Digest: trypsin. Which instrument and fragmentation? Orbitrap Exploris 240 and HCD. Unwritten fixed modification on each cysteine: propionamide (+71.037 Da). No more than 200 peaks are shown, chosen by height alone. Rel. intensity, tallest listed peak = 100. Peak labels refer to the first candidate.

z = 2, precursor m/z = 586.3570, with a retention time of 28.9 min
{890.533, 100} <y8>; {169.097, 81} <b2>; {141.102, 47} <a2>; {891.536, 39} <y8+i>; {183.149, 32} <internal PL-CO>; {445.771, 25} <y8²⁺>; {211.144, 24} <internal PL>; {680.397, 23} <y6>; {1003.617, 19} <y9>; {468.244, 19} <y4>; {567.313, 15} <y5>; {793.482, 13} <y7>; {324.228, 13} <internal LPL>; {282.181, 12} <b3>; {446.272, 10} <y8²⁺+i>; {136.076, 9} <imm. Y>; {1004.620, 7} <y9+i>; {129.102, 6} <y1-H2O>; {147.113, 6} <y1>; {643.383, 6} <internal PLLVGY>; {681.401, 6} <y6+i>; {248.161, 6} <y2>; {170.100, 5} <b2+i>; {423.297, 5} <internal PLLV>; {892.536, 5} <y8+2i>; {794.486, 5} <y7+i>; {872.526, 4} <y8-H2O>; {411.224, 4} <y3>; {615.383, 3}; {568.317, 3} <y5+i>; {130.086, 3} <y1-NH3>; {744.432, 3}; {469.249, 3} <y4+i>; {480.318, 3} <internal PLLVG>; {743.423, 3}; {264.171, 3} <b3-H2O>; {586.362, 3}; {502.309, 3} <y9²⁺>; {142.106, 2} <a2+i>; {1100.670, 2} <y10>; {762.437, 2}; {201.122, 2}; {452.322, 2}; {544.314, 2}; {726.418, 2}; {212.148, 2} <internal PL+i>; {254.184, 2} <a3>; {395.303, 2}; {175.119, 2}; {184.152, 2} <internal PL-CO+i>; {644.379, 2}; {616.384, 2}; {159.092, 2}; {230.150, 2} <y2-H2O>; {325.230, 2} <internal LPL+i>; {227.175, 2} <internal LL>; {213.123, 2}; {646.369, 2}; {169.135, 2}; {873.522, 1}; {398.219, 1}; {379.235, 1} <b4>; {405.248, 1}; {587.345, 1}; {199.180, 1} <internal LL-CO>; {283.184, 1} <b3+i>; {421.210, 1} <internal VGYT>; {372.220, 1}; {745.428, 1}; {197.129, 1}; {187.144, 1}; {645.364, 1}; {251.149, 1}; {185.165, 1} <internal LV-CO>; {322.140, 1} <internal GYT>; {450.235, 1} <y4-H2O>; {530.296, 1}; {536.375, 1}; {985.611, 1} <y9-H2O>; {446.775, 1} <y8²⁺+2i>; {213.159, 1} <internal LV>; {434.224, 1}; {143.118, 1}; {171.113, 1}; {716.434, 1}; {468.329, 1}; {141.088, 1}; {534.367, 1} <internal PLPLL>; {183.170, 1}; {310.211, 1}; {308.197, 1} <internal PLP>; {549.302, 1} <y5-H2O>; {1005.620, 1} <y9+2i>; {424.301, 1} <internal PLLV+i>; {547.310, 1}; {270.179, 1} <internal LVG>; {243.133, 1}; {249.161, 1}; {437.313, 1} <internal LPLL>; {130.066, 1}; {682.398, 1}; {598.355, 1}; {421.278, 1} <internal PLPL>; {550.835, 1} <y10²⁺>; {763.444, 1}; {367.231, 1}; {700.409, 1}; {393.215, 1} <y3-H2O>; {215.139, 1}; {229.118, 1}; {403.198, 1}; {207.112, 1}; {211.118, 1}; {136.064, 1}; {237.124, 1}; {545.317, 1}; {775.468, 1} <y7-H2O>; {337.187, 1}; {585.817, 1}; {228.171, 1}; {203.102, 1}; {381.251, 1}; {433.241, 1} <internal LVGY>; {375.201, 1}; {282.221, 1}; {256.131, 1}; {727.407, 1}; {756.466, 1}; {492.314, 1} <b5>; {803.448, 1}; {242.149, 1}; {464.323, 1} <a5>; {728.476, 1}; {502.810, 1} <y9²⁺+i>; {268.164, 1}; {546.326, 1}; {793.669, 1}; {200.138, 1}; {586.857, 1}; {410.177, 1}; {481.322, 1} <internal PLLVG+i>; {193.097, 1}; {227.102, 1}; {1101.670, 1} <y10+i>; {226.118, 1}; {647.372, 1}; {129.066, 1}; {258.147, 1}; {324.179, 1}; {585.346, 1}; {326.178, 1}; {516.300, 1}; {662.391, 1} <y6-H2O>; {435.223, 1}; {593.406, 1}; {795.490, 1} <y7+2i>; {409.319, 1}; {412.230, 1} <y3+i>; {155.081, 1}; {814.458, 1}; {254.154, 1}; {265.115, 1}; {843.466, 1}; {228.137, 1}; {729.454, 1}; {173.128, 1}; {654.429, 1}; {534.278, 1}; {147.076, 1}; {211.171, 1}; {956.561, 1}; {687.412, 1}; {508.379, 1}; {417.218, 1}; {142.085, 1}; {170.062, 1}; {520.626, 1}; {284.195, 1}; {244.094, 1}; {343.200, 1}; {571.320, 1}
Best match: APLPLLVGYTK - very high, 99%
Modifications: none
Chemical formula: C57H94N12O14
Theoretical neutral mass: 1170.7012 Da
Matched intensity: 85%
Specificity: one end was not made by the enzyme